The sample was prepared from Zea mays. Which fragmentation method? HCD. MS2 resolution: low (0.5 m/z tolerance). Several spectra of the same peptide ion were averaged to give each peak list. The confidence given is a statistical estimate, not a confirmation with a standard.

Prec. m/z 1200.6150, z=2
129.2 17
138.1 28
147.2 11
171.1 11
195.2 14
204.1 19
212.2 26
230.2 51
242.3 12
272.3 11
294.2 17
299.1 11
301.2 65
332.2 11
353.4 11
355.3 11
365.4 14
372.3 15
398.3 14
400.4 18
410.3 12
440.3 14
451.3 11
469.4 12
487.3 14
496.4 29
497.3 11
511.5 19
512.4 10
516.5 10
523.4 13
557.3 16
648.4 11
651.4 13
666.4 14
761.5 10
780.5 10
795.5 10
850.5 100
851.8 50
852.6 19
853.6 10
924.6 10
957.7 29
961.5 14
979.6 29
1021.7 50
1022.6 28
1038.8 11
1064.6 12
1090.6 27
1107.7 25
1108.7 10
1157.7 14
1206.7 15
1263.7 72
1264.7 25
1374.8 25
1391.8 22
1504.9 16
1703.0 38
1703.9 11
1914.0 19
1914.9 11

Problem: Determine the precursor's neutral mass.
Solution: The value is 2399.215 Da, the product of (m/z − 1.00728) and 2.

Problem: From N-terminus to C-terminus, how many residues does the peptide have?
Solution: The peptide is 23 residues long.

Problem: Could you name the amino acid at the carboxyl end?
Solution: Residue: lysine (K).

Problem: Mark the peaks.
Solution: {"147.2": "y1+", "294.2": "y2+", "365.4": "y3+", "496.4": "y4+", "666.4": "y6+", "850.5": "y8+", "979.6": "y9+", "1107.7": "y10+", "1206.7": "y11+", "1263.7": "y12+", "1391.8": "y13+", "1504.9": "y14+", "1703.0": "y16+", "851.8": "y16++", "1914.0": "y18+", "957.7": "y18++", "230.2": "b2+", "301.2": "b3+", "400.4": "b4+", "487.3": "b5+", "795.5": "b8+", "129.2": "y1-H2O+", "648.4": "y6-H2O+", "961.5": "y9-H2O+", "1090.6": "y10-NH3+", "212.2": "b2-H2O+", "469.4": "b5-H2O+", "372.3": "a4+", "497.3": "y4+ isotope", "1108.7": "y10+ isotope", "1264.7": "y12+ isotope", "1703.9": "y16+ isotope", "1914.9": "y18+ isotope"}

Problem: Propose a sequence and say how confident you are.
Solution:
- TQAVSPNPTLQGVQEPSGIMAFK (confident, 99%)